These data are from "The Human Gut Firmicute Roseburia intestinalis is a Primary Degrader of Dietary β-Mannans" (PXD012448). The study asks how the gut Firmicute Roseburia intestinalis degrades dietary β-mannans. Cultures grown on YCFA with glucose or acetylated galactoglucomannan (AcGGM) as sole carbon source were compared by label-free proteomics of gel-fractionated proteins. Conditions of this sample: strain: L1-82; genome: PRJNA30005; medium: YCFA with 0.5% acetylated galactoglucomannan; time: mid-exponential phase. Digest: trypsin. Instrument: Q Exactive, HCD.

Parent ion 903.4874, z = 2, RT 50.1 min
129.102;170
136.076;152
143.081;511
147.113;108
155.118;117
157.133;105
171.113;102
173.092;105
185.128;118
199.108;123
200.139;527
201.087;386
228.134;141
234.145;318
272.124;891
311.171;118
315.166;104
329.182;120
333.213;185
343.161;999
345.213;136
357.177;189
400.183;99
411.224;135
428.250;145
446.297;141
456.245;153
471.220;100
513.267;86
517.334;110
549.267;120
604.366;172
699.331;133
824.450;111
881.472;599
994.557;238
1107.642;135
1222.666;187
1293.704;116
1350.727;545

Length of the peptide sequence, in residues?
Length: 19 residues.

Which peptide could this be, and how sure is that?
1) AAEAIGADLIGGYSALVSK (99%)

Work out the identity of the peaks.
m/z 129.102: y1-H2O+
m/z 136.076: imm Y
m/z 143.081: b2+
m/z 147.113: y1+
m/z 157.133: internal AI-CO
m/z 171.113: internal IG
m/z 173.092: internal AE-CO
m/z 185.128: internal AI
m/z 201.087: internal AE
m/z 228.134: internal IGG
m/z 234.145: y2+
m/z 272.124: b3+
m/z 315.166: a4+
m/z 333.213: y3+
m/z 343.161: b4+
m/z 357.177: internal IGAD
m/z 428.250: a5+
m/z 446.297: y4+
m/z 456.245: b5+
m/z 513.267: b6+
m/z 517.334: y5+
m/z 604.366: y6+
m/z 699.331: b8+
m/z 824.450: y8+
m/z 881.472: y9+
m/z 994.557: y10+
m/z 1107.642: y11+
m/z 1222.666: y12+
m/z 1293.704: y13+
m/z 1350.727: y14+

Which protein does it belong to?
UPF0210 protein RIL182_03085 (RIL182_03085, C7GEX7), residues 105 to 123.

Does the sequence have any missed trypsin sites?
No site was missed.

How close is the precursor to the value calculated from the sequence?
Against the calculated m/z of 903.4858, the error is +1.8 ppm.